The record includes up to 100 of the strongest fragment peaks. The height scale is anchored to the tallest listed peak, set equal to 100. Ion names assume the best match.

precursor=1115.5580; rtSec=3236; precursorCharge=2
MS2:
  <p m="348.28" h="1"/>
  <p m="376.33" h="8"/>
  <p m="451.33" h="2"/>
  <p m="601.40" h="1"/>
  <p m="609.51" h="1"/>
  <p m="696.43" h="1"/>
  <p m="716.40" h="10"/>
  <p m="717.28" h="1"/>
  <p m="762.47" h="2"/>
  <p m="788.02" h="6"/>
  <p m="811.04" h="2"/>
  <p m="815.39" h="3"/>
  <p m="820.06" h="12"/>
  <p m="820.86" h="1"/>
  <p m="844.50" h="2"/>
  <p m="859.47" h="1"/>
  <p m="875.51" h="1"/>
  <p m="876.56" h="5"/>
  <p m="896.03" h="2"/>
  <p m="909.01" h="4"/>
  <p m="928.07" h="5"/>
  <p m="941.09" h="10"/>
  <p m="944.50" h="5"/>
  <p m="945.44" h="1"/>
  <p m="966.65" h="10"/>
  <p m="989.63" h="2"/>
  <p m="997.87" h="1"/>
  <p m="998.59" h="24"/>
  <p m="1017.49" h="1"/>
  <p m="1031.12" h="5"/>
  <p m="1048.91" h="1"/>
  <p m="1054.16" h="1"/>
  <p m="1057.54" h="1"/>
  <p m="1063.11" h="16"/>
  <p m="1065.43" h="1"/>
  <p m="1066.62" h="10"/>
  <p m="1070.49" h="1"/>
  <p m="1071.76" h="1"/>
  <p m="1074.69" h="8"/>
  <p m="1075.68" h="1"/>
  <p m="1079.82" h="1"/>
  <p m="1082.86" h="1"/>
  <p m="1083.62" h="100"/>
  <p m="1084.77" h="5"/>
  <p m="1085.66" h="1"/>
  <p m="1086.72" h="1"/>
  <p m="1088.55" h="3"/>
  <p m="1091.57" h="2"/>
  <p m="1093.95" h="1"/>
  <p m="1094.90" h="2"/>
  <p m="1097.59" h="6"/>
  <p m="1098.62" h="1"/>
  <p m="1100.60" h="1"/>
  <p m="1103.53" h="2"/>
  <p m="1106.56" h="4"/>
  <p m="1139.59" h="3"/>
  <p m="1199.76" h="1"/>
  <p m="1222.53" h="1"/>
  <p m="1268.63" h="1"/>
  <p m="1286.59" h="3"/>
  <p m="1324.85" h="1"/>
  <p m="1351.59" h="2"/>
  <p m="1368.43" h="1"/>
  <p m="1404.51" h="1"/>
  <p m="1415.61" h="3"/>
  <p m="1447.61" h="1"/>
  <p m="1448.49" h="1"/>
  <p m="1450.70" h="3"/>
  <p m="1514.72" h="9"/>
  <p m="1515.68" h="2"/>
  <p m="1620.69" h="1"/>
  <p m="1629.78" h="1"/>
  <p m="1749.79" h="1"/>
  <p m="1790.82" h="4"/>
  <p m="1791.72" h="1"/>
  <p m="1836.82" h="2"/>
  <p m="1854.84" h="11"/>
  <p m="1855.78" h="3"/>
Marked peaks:
1139.59	y7
1286.59	y8
1415.61	y9
1514.72	y10
1854.84	y13
928.07	y13++
376.33	b1
716.40	b4
944.50	b6
1091.57	b7
820.06	b9++
876.56	b10++
941.09	b11++
998.59	b12++
1063.11	b13++
1106.56	p-H2O++
717.28	b4 13C
945.44	b6 13C
1515.68	y10 13C
1855.78	y13 13C
Proposed peptide: [+304.2071]-APQDVEM[+15.9949]K[+304.2071]DLEDES
ID confidence: secure, 99%
Mods: a TMTpro tag on the N-terminus, oxidation on M7 and a TMTpro tag on K8
Molecular formula: C81[13C]14H154N18[15N]4O36S
Mass error: +2.1 ppm
Matched intensity: 38%
Bond coverage: 10 of 13
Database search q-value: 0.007
Taxon: Homo sapiens

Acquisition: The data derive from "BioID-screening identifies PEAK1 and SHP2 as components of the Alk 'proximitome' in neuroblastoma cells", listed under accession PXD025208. The sample was obtained from Homo sapiens. The sample: strain: neuroblastoma cell line expressing inducible ALK-BirA*; material: cells; extract: streptavidin pull-down of biotinylated proteins. Digestion of the proteins employed trypsin. Peptides were fragmented with CID and the spectra were recorded on Orbitrap Fusion Lumos. Fragment tolerance: 0.5 m/z.